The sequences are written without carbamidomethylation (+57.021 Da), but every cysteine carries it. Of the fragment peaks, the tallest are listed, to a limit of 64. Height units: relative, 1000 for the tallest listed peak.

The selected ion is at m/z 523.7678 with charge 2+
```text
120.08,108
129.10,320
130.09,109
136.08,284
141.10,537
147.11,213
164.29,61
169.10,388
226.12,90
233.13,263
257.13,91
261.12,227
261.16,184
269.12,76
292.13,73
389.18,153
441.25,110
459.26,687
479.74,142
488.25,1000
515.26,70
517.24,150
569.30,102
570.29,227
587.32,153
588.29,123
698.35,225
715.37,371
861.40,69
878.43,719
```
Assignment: APYQQPTNK
How sure: 0.99
Could also be: n/a
Chemical formula: C46H71N13O15
Theoretical neutral mass: 1045.5193 Da
Error: +1.7 ppm
Share of listed intensity explained: 97%
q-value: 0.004
Protein: HSP20-1 (RvY_01018-1, A0A1D1UF75)
Protein's organism: Ramazzottius varieornatus
Peptide ends: one end was not made by the enzyme
Interpreted peaks: y(8)^2 = 488.25; y(7) = 878.43; y(4) = 459.26; a(2) = 141.10; b(2) = 169.10; y(6) = 715.37; y(1)-H2O = 129.10; Y immonium = 136.08; int. PY-CO = 233.13; y(5)-NH3 = 570.29; int. PY = 261.12; y(6)-NH3 = 698.35; y(1) = 147.11; y(2) = 261.16; y(5) = 587.32; int. PYQ = 389.18; int. PYQQ = 517.24; y(8)-NH3^2 = 479.74; b(5) = 588.29; y(4)-H2O = 441.25; y(1)-NH3 = 130.09; y(5)-H2O = 569.30; int. QQ = 257.13; int. QP = 226.12; int. YQ = 292.13; precursor-NH3^2 = 515.26; y(7)-NH3 = 861.40

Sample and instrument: The study's record names Ramazzottius varieornatus and Hypsibius exemplaris. Experimental condition: material: storage cells; treatment: starved 48 h. Peptides were generated by digestion with trypsin. For these measurements the instrument was Orbitrap Exploris 480 and fragmentation was done by HCD.